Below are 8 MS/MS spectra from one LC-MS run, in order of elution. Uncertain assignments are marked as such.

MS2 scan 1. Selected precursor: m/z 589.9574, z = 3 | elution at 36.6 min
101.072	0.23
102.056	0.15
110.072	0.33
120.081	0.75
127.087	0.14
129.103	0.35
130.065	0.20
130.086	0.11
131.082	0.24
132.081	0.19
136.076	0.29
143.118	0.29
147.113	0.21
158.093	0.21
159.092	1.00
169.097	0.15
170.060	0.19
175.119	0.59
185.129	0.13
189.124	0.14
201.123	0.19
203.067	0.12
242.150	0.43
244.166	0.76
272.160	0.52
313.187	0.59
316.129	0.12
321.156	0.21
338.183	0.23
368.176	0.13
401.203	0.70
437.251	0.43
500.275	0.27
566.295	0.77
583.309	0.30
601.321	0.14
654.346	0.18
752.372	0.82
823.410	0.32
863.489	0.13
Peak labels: y1+ at 175.119, y2+ at 338.183, y3+ at 437.251, y4+ at 566.295, y5+ at 752.372, y6+ at 823.410, b2+ at 272.160, b3+ at 401.203, b4+ at 500.275, b5+ at 601.321, y1-NH3+ at 158.093, y2-NH3+ at 321.156, y5-NH3++ at 368.176, b5-H2O+ at 583.309, b6-H2O+ at 654.346, a1+ at 131.082, a2+ at 244.166, int(VT) at 201.123, int(SD) at 203.067, int(WE) at 316.129, immonium E at 102.056, immonium Y at 136.076, immonium W at 159.092
What it could be:
#1 (cam)-TIEVTASDAAWEVYR 70%
Neutral mass: 1766.850 Da

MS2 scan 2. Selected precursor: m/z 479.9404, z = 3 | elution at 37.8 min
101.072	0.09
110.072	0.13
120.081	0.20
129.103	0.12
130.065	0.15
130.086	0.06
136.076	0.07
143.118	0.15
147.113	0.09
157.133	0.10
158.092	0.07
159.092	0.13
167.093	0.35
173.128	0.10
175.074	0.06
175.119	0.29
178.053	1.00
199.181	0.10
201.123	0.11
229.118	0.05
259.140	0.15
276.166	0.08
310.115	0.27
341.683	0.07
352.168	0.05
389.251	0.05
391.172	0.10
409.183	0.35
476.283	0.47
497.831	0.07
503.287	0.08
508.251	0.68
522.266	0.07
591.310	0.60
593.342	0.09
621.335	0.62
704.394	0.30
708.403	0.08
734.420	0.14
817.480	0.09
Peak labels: y1+ at 175.119, y2+ at 276.166, y3+ at 389.251, y4+ at 476.283, y5+ at 591.310, y6+ at 704.394, y7+ at 817.480, b2+ at 310.115, b3+ at 409.183, b4+ at 508.251, b5+ at 621.335, b6+ at 734.420, y1-NH3+ at 158.092, y2-NH3+ at 259.140, b3-H2O+ at 391.172, a1+ at 167.093, a5+ at 593.342, int(SI-CO) at 173.128, int(SI) at 201.123, int(LD) at 229.118, immonium H at 110.072
What it could be:
#1 (cam)-HDVVILLDSITR 60%
#2 H(cam)DVVILLDSITR 15%
Neutral mass: 1436.799 Da

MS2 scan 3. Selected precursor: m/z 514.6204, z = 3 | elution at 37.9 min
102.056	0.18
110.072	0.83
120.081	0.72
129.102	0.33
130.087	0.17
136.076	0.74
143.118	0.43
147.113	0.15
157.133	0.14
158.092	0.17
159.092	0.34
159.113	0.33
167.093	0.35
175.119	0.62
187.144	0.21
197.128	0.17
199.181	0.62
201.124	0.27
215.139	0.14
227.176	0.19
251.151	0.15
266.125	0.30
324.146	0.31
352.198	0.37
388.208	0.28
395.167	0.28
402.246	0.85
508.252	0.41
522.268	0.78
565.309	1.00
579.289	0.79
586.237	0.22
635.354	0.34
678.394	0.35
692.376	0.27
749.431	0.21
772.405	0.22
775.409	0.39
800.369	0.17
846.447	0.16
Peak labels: y1+ at 175.119, y4+ at 402.246, y5+ at 565.309, y6+ at 678.394, y7+ at 749.431, b2+ at 266.125, b3+ at 395.167, b4+ at 508.252, b5+ at 579.289, b6+ at 692.376, y1-NH3+ at 158.092, b7-H2O+ at 775.409, b7-H2O++ at 388.208, b8-H2O+ at 846.447, a1+ at 167.093, int(LT-CO) at 187.144, int(LT-H2O) at 197.128, int(LT) at 215.139, immonium E at 102.056, immonium H at 110.072, immonium Y at 136.076
What it could be:
#1 (cam)-HAEIALTAIYGIGR 40%
#2 H(cam)AEIALTAIYGIGR 30%
Neutral mass: 1540.839 Da

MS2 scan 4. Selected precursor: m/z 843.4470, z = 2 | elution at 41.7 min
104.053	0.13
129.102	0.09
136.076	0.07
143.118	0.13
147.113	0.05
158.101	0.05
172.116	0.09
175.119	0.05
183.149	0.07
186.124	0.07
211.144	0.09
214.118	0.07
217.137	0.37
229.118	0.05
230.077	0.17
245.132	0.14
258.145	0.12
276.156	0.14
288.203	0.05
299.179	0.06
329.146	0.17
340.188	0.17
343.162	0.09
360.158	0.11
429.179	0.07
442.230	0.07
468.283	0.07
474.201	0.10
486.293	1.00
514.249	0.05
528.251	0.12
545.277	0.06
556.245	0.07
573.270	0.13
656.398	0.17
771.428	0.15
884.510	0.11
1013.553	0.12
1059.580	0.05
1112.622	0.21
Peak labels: y1+ at 147.113, y2+ at 276.156, y4+ at 486.293, y6+ at 656.398, y7+ at 771.428, y8+ at 884.510, y9+ at 1013.553, y10+ at 1112.622, b2+ at 245.132, b3+ at 360.158, b4+ at 474.201, b5+ at 573.270, y1-H2O+ at 129.102, y2-H2O+ at 258.145, y4-H2O+ at 468.283, b5-NH3+ at 556.245, a2+ at 217.137, a5+ at 545.277, int(LP-CO) at 183.149, int(NV-CO) at 186.124, int(LP) at 211.144, int(NV) at 214.118, int(LD) at 229.118, int(DN) at 230.077, int(DNV) at 329.146, int(PLE) at 340.188, int(LDN) at 343.162, int(LDNV) at 442.230, immonium M at 104.053
What it could be:
#1 MLDNVVEIN(deam)GLPLEK selected as M+1 90%
Explained intensity: 85%
Neutral mass: 1684.879 Da (M+1 peak)

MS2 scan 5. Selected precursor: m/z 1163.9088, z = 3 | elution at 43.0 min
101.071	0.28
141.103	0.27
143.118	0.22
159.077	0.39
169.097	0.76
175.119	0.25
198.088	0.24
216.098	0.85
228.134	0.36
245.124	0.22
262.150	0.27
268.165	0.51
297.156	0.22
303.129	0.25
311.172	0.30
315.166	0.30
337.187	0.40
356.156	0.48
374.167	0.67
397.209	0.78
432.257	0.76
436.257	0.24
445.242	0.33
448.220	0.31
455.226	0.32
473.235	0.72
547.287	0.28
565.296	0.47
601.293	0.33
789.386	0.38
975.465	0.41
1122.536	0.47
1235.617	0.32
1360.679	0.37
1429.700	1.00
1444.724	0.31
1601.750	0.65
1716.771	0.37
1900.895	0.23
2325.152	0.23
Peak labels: y1+ at 175.119, y2+ at 262.150, y4+ at 432.257, y5+ at 547.287, y7+ at 789.386, y8+ at 975.465, y9+ at 1122.536, y10+ at 1235.617, y12+ at 1429.700, y14+ at 1601.750, y15+ at 1716.771, y17+ at 1900.895, y25++ at 1360.679, y27++ at 1444.724, b2+ at 159.077, b4+ at 374.167, b5+ at 473.235, b6+ at 601.293, y2-NH3+ at 245.124, b4-H2O+ at 356.156, b5-H2O+ at 455.226, a5+ at 445.242, int(PA-CO) at 141.103, int(PA) at 169.097, int(SQ-H2O) at 198.088, int(SQ) at 216.098, int(QV) at 228.134, int(PAV) at 268.165, int(QPA) at 297.156, int(SSQ) at 303.129, int(PVN) at 311.172, int(SQV) at 315.166, int(PAPA) at 337.187, int(PAVE) at 397.209, int(PAPAV) at 436.257, int(PAPAVE) at 565.296, immonium Q at 101.071
What it could be:
#1 ASSQVQPAPAVEPVNLAIDGDGHLFWNQDAVSR selected as M+1 98%
Explained intensity: 95%
Source protein: Biopolymer transporter ExbD (A1356_06805, A0A177NAB8)
Neutral mass: 3488.705 Da (M+1 peak)

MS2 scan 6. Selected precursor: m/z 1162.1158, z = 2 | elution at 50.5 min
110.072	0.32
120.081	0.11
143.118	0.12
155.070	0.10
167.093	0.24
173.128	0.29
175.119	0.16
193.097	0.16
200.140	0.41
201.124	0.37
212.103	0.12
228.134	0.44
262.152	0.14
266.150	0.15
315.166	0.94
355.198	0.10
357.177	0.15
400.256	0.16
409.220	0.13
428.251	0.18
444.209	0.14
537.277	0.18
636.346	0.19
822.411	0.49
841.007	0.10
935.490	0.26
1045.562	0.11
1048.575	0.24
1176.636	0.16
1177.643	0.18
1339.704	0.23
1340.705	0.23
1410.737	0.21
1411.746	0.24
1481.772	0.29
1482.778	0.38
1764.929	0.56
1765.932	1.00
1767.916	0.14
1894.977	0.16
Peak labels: y1+ at 175.119, y2+ at 262.152, y3+ at 409.220, y4+ at 537.277, y5+ at 636.346, y7+ at 822.411, y8+ at 935.490, y9+ at 1048.575, y10+ at 1176.636, y11+ at 1339.704, y12+ at 1410.737, y13+ at 1481.772, y16+ at 1764.929, b2+ at 201.124, b3+ at 315.166, b4+ at 428.251, b14-NH3+ at 1482.778, b17-NH3+ at 1767.916, b18-H2O+ at 1894.977, a2+ at 173.128, a4+ at 400.256, int(LN-CO) at 200.140, int(LN) at 228.134, int(PSVA) at 355.198, int(NIE) at 357.177, immonium F at 120.081, y10+ M+1 at 1177.643, y11+ M+1 at 1340.705, y12+ M+1 at 1411.746, y16+ M+1 at 1765.932
What it could be:
#1 SLNIEPSVAAYQLLGEVQFSR selected as M+2 99%
Explained intensity: 85%
Neutral mass: 2322.217 Da (M+2 peak)

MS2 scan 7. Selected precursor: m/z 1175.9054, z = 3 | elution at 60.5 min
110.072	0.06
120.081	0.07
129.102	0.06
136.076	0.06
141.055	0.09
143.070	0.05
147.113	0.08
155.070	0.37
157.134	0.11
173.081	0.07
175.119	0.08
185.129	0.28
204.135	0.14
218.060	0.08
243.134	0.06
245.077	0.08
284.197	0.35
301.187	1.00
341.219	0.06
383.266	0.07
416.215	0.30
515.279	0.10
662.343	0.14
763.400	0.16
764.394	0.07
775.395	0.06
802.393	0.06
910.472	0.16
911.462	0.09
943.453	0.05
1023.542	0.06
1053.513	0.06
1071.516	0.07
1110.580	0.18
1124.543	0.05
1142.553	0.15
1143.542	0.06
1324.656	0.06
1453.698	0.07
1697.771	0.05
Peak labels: y1+ at 147.113, y2+ at 204.135, y3+ at 301.187, y4+ at 416.215, y5+ at 515.279, y6+ at 662.343, y7+ at 763.400, y8+ at 910.472, y9+ at 1023.542, y10+ at 1110.580, y12+ at 1324.656, y13+ at 1453.698, y15+ at 1697.771, b2+ at 185.129, b3+ at 284.197, b4+ at 383.266, b11+ at 1071.516, b12+ at 1142.553, y1-H2O+ at 129.102, b11-H2O+ at 1053.513, b12-H2O+ at 1124.543, a2+ at 157.134, int(GC(cam)) at 218.060, int(LE) at 243.134, int(N(deam)E) at 245.077, immonium F at 120.081
What it could be:
#1 AIVVGDTDTAQALGC(cam)LELN(deam)EEDVSLFTFVDPGK selected as M+1 85%
Explained intensity: 76%
Source protein: Na(+)-translocating NADH-quinone reductase subunit A (nqrA, A0A177NQ06)
Neutral mass: 3524.694 Da (M+1 peak)

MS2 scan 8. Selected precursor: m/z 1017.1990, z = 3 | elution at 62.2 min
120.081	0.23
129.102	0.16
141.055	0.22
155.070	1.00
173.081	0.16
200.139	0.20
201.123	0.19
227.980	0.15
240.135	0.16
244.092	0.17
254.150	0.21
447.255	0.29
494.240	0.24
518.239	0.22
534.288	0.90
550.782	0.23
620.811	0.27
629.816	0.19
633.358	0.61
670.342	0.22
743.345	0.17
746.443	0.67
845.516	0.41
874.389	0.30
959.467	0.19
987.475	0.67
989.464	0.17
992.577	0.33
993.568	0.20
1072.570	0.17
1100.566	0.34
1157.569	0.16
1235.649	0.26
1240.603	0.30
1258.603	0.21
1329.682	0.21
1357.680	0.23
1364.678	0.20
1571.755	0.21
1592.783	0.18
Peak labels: y4+ at 447.255, y5+ at 534.288, y6+ at 633.358, y7+ at 746.443, y8+ at 845.516, y9+ at 992.577, y11+ at 1235.649, b4+ at 518.239, b7+ at 743.345, b8+ at 874.389, b9+ at 987.475, b9++ at 494.240, b10+ at 1100.566, b10++ at 550.782, b11+ at 1157.569, b12++ at 629.816, b13+ at 1357.680, y1-H2O+ at 129.102, y2-H2O+ at 200.139, y2-NH3+ at 201.123, b12-H2O+ at 1240.603, b12-H2O++ at 620.811, b13-H2O++ at 670.342, a10+ at 1072.570, int(EN) at 244.092, immonium F at 120.081
What it could be:
#1 TEMRPGAMLIGTVVDIENEFVIVSTQAK selected as M+1 99%
Explained intensity: 70%
Neutral mass: 3048.575 Da (M+1 peak)

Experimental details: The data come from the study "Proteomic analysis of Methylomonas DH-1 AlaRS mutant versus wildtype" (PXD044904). Sample source (organism): Methylomonas sp. The study asks why a single-point mutation (L219M) in alanyl-tRNA synthetase raises lactate tolerance in the methanotroph Methylomonas sp. DH-1. Whole-cell proteomes of strains carrying wild-type AlaRS or AlaRS L219M were compared under normal growth and lactate stress. Sample conditions: strain: DH-1; material: cells; medium: nitrate mineral salts medium with 20% methane. Proteins were proteolysed with trypsin. Setup: Q Exactive Plus, HCD.